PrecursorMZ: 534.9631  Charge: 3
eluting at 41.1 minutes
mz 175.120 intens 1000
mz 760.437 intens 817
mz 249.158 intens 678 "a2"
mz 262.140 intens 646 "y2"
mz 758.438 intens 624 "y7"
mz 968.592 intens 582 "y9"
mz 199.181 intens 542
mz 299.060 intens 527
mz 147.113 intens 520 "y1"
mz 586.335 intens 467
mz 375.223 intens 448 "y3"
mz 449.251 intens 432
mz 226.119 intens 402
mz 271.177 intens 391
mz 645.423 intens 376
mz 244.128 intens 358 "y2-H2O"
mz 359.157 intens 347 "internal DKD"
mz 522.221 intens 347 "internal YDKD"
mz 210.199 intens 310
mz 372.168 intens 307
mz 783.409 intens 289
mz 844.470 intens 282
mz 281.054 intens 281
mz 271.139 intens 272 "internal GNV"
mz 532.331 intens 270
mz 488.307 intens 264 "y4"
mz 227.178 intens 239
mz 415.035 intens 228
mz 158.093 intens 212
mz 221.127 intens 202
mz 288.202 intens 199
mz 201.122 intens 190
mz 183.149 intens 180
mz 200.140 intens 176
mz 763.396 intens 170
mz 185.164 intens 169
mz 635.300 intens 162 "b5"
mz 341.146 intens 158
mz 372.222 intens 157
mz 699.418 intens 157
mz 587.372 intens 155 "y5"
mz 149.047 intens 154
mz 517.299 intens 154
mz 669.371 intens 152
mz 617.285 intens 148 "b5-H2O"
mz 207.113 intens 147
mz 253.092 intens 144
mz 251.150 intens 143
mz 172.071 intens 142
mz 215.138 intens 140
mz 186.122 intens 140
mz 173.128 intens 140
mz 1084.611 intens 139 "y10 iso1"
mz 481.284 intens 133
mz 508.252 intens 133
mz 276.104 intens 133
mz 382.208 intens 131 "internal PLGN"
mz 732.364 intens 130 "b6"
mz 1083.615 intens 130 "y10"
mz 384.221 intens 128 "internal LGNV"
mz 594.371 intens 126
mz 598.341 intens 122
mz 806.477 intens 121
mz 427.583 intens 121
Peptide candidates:
#1 IYDKDPLGNVLIDK | confident, 99%
Mods: none | Formula: C73H119N17O23 | Explained intensity: 35% | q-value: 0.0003 | Species: Homo sapiens

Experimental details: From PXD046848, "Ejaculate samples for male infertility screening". The sample originates from Homo sapiens. The proteins were cleaved with trypsin. Instrument | Q Exactive HF.